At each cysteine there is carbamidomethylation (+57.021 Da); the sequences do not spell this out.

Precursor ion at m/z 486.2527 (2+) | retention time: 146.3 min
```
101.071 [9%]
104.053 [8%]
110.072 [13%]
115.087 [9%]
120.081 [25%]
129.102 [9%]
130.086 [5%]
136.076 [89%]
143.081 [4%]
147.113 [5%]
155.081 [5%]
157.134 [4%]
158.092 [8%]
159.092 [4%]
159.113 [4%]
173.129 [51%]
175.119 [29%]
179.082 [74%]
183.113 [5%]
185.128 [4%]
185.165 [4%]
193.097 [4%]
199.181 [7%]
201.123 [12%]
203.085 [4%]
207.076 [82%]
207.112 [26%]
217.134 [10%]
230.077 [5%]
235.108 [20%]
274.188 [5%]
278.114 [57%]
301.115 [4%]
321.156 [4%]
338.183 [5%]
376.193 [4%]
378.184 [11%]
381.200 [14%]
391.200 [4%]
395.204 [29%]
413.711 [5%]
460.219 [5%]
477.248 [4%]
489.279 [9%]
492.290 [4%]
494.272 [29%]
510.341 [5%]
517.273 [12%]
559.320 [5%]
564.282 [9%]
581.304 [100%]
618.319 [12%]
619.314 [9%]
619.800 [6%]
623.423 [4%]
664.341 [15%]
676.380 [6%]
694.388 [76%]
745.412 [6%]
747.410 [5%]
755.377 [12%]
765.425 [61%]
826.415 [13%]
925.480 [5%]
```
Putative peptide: [Carbamyl]-YALSVGYR, 99%
PTMs: carbamylation on the N-terminus
Molecular formula: C44H66N12O13
Mass error: +3.7 ppm
Intensity explained: 69%
Cleavages seen: 7 of 7
Source protein: Aldo-keto reductase family 1 member A1 (AKR1A1, P14550)
Taxon: Homo sapiens
Observed mass: 970.491 Da
Order not fixed by the main ion series: none
Assigned peaks: 136.076 is immonium Y, 157.134 is internal-AL-CO, 158.092 is y1-NH3, 173.129 is internal-LS-CO, 175.119 is y1, 179.082 is a1, 183.113 is internal-LS-H2O, 185.128 is internal-AL, 201.123 is internal-LS, 207.076 is b1, 278.114 is b2, 321.156 is y2-NH3, 338.183 is y2, 391.200 is b3, 395.204 is y3, 460.219 is b4-H2O, 477.248 is precursor-H2O 2+, 494.272 is y4, 564.282 is y5-NH3, 581.304 is y5, 676.380 is y6-H2O, 694.388 is y6, 747.410 is y7-H2O, 765.425 is y7

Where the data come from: Biological source: Homo sapiens. Sample details: material: cell line; strain: KURAMOCHI. Proteins were proteolysed with trypsin. Fragmentation type: HCD.